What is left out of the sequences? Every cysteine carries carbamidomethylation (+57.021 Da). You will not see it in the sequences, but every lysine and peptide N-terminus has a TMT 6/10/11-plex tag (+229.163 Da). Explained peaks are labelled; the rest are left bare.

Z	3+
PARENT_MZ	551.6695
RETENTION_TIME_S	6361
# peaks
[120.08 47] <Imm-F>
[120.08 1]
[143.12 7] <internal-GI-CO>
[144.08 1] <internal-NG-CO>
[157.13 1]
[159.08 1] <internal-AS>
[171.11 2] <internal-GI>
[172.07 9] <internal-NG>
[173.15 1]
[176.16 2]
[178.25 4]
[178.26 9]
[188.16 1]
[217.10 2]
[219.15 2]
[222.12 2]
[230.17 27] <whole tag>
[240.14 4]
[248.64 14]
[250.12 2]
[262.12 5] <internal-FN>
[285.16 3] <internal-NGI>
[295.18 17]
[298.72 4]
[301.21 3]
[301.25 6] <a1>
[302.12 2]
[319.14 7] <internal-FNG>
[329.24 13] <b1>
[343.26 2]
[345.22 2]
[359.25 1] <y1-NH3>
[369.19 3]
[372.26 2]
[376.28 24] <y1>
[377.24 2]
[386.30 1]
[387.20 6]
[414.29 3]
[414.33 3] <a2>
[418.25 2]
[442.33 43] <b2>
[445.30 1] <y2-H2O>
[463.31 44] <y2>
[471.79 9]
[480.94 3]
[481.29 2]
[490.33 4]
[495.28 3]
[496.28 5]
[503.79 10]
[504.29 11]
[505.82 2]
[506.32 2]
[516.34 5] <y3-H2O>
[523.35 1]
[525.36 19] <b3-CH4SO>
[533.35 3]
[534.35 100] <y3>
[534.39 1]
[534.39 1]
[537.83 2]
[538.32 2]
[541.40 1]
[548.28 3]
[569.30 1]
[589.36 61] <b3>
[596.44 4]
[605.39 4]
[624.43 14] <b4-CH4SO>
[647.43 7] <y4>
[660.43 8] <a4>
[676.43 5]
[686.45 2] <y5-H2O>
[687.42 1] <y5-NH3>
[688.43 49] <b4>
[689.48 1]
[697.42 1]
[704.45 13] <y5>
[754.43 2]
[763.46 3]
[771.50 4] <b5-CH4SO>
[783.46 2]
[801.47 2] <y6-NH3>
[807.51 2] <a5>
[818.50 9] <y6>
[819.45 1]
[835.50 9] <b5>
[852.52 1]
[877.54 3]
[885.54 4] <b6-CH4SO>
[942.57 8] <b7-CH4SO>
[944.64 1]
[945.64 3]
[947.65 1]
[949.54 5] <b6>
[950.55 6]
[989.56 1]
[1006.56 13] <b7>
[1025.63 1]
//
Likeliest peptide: VLM[Oxidation]VFNGIASK, almost certain, 99%
Molecular formula: C70[13C]8H131N15[15N]2O19S
Monoisotopic mass: 1651.9737 Da
Mass error: +7.8 ppm
Intensity explained: 74%
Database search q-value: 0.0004
Source protein: Transcription-repair-coupling factor (mfd, B8FZB7)
Location: 1184-1194
Precursor neutral mass: 1651.987 Da
Order taken from the database: none

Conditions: In terms of species, the sample is from Desulfitobacterium hafniense DCB-2. The sample: strain: DCB-2; material: cells; extract: OFF-Gel peptide fraction; fraction: 12. enzyme=trypsin. Data were collected with HCD fragmentation on Orbitrap Fusion Lumos.